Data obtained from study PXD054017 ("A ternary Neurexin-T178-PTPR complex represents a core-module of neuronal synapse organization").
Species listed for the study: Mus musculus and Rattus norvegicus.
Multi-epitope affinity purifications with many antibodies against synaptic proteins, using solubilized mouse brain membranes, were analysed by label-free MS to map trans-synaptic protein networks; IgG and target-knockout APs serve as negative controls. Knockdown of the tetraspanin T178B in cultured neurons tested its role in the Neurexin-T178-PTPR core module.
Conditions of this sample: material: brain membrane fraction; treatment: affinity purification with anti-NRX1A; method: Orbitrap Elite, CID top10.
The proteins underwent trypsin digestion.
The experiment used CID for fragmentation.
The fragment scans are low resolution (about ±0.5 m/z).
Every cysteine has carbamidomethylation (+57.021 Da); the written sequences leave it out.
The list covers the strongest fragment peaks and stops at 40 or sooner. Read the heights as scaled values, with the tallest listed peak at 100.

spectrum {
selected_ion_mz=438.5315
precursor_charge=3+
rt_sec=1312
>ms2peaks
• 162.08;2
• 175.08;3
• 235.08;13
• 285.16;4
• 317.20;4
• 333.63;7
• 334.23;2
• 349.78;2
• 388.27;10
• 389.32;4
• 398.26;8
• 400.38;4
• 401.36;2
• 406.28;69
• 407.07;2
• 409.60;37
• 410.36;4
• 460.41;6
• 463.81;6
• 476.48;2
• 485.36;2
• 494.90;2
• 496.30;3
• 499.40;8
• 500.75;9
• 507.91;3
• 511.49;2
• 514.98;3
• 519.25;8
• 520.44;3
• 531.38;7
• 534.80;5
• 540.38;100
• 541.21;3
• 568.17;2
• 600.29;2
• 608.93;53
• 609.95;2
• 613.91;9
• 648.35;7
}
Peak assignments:
y1 +R	175.08
y3 +AA	317.20
y4 +A	388.27
y5 +M	519.25
y6 +E	648.35
y8^2 +RD	460.41
y9^2 +C	540.38
y10^2 +H	608.93
y10^3	406.28
b2 +PH	235.08
b5^2 +CRD	333.63
b6^2 +E	398.26
b7^2 +M	463.81
b8^2 +A	499.40
b9^2 +A	534.80
y4+i	389.32
y5+i	520.44
Interpretation: PHCRDEMAAAR
Reliability: 0.99
Modifications: only the fixed ones
Theoretical neutral mass: 1312.5765 Da
Cleavages seen: 9 of 10
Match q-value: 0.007
Order not fixed by the main ion series: R4-D5